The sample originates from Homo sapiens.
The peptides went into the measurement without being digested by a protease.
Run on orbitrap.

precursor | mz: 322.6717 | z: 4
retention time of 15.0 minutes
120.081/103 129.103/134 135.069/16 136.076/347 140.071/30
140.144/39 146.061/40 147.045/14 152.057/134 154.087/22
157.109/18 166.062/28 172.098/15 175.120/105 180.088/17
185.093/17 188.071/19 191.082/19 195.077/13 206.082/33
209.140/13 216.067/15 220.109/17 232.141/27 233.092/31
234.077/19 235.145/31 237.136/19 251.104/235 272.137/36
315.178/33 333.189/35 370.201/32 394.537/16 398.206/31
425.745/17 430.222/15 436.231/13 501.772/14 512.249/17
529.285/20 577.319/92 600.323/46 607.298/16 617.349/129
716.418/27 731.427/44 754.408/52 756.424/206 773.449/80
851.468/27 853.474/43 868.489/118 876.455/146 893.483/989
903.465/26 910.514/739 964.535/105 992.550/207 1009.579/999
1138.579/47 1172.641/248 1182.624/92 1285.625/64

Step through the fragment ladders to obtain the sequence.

Precursor m/z = 322.6717, charge = 4+, neutral mass = 1286.658 Da.

Beginning at water plus a proton (19.018), read the y ions from the C-terminus:
y1 175.120: +156.102 = R
y2 232.141: +57.021 = G
y3 333.189: +101.048 = T
y(n) 617.349: +284.160 = possibly Q + R
y(n) 773.449: +156.100 = R
y(n) 910.514: +137.065 = H
y(n) 1009.579: +99.065 = V
y(n) 1172.641: +163.062 = Y
Remainder from the last y ion to MH+: 115.02 = D

That gives DYVHR[284.160]TGR; these steps do not settle the rest.

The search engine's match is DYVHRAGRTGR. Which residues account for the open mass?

AGR accounts for the 284.160 gap (calc. 284.160).
The whole peptide comes to 1286.659 Da, against 1286.658 measured.

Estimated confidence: 99%
Fragment ions: 1009.58 y9, 893.48 y8-NH3, 910.51 y8, 136.08 imm(Y), 1172.64 y10, 251.10 a2, 992.55 y9-NH3, 756.42 y7-NH3, 617.35 y6, 175.12 y1, 773.45 y7, 600.32 y6-NH3, 333.19 y3, 315.18 y3-H2O, 232.14 y2, 529.29 y5-NH3, 237.14 int VH, 157.11 y1-H2O, 209.14 int VH-CO